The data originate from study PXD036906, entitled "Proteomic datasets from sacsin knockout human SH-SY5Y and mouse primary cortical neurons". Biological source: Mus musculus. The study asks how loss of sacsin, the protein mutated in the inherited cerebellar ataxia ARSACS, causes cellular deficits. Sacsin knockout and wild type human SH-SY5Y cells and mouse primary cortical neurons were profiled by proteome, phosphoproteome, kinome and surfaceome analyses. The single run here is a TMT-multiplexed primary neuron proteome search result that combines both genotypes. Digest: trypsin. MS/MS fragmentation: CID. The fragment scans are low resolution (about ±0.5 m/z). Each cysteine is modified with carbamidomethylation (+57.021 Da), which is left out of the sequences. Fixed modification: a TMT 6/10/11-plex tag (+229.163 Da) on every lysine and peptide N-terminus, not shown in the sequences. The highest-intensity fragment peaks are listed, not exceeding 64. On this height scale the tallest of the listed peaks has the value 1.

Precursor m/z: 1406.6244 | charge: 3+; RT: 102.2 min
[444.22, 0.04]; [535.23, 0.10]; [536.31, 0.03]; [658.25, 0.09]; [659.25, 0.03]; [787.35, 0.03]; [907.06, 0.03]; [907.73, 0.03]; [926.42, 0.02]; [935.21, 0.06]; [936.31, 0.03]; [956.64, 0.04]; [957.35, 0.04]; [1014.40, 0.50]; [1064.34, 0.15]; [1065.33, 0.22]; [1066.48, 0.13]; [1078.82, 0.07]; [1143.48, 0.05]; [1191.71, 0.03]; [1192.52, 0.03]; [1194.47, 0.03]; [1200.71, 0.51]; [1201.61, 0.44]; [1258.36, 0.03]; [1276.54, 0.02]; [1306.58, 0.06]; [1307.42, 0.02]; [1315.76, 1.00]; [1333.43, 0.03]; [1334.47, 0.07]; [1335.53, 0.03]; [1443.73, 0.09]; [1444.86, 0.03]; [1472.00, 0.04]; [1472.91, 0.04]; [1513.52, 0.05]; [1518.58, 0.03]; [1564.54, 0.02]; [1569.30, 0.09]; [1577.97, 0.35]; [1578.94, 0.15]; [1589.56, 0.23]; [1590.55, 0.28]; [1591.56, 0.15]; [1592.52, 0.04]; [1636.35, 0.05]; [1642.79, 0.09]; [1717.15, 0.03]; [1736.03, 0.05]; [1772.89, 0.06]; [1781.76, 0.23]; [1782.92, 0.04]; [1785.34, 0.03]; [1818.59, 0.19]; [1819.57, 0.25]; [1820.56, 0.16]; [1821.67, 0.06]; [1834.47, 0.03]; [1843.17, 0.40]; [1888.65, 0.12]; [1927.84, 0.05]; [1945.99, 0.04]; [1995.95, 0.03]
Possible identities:
#1 VDVDEYDENKFVDEEDGGDGQAGPDEGEVDSCLR (99%)
PTMs: only the fixed ones; Formula: C169[13C]8H267N43[15N]2O72S; Calculated mass: 4216.8544 Da; Backbone bonds with an ion: 14 of 33; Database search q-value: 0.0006; Precursor neutral mass: 4216.851 Da; Order not fixed by the main ion series: V1-D2, V3-D4, Y6-D7, N9-F11, V12-D13, E14-D16, G17-D19, G20-A22, P24-D25, G27-D30, S31-R34
Peak labels:
535.23	y4
935.21	y8
1064.34	y9
1276.54	y11
1333.43	y12
1589.56	y15
1818.59	y18
444.22	b2
658.25	b4
787.35	b5
1065.33	b7
1194.47	b8
907.06	b11^2
1014.40	b13^2
1200.71	b16^2
1577.97	b25^2
1258.36	y11-H2O
1334.47	b20-H2O^2
536.31	y4 iso1
659.25	b4 iso1
936.31	y8 iso1
1066.48	b7 iso1
1590.55	y15 iso1
1819.57	y18 iso1